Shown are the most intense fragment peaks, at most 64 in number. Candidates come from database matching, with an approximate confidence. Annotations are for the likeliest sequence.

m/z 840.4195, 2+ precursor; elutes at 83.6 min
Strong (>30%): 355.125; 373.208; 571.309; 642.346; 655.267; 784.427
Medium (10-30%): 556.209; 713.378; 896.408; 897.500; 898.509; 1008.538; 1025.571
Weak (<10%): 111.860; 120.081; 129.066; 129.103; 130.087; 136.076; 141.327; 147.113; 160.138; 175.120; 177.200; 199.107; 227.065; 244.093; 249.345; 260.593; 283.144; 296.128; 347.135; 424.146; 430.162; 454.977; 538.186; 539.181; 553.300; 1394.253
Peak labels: y1-H2O at 129.10, y1-NH3 at 130.09, y1 at 147.11, PT internal at 199.11, b2 at 227.07, DQ internal at 244.09, b3 at 355.13, y3 at 373.21, b4-H2O at 424.15, b5-H2O at 538.19, b5-NH3 at 539.18, y5-H2O at 553.30, b5 at 556.21, y5 at 571.31, y6 at 642.35, b6 at 655.27, y7 at 713.38, y8 at 784.43, b8 at 896.41, y9 at 897.50, y10-NH3 at 1008.54, y10 at 1025.57
Top candidate: [Gln->pyro-Glu]-QDQSNVQIAAAPTPEK
Reliability: firm
Alternatives: nothing close
PTMs: cyclisation to pyroglutamate on the N-terminus
Chemical formula: C71H114N20O27
Monoisotopic mass: 1678.8162 Da
Precursor mass error: +4.9 ppm
Intensity explained: 83%
Bonds covered: 11 of 15
Protein's organism: Homo sapiens
Measured neutral mass: 1678.824 Da

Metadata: The sample analysed here came from Homo sapiens. Experimental condition: strain: HEK293T; material: cells; method: Q Exactive, data-dependent MS/MS. Proteolysis: trypsin. Peptide fragmentation: HCD.